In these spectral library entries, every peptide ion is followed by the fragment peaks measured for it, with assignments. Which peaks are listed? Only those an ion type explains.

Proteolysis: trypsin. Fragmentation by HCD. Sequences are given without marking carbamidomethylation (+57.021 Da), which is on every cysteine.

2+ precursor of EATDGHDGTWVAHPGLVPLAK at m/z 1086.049
(155.082, 8) (internal-PG);
(183.151, 7) (internal-PL-CO);
(211.145, 8) (internal-PL);
(218.150, 19) (y_2);
(268.165, 11) (internal-PGL);
(282.181, 16) (internal-PLA);
(310.115, 6) (internal-DGH);
(331.233, 6) (y_3);
(367.233, 10) (internal-PGLV);
(428.287, 100) (y_4);
(527.355, 9) (y_5);
(583.246, 12) (a_6);
(611.242, 9) (b_6);
(726.270, 14) (b_7);
(766.341, 10) (b_15 2+);
(783.295, 8) (b_8);
(794.510, 42) (y_8);
(822.877, 9) (b_16 2+);
(863.407, 9) (b_17-H2O 2+);
(872.409, 20) (b_17 2+);
(877.968, 8) (y_17 2+);
(878.468, 10) (y_17 2+ M+1);
(884.337, 8) (b_9);
(931.578, 15) (y_9);
(1002.616, 13) (y_10);
(1077.044, 29) (precursor-H2O 2+);
(1101.687, 7) (y_11);
(1169.478, 11) (b_11);
(1222.505, 13) (b_12-H2O);
(1240.525, 18) (b_12);
(1377.598, 20) (b_13);
(1445.840, 8) (y_14);
(1446.842, 11) (y_14 M+1);
(1560.871, 10) (y_15);
(1743.800, 14) (b_17);
(1744.806, 20) (b_17 M+1)
Certainty: 99%

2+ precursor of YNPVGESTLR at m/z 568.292
(84.045, 8) (imm(E-H2O));
(86.097, 25) (imm(L/I));
(87.056, 6) (imm(N));
(102.055, 4) (imm(E));
(136.076, 100) (imm(Y));
(158.092, 3) (y_1-NH3);
(169.134, 57) (internal-PV-CO);
(175.119, 19) (y_1);
(197.129, 25) (internal-PV);
(215.139, 4) (internal-TL);
(217.082, 4) (internal-ES);
(250.119, 10) (a_2);
(254.150, 4) (internal-PVG);
(261.087, 17) (b_2-NH3);
(271.177, 3) (y_2-NH3);
(278.114, 31) (b_2);
(358.139, 3) (b_3-NH3);
(383.195, 4) (internal-PVGE);
(429.738, 34) (y_8 2+);
(476.284, 14) (y_4);
(559.776, 6) (precursor-NH3 2+);
(605.325, 6) (y_5);
(662.347, 82) (y_6);
(761.417, 27) (y_7);
(858.468, 74) (y_8)
Certainty: 99%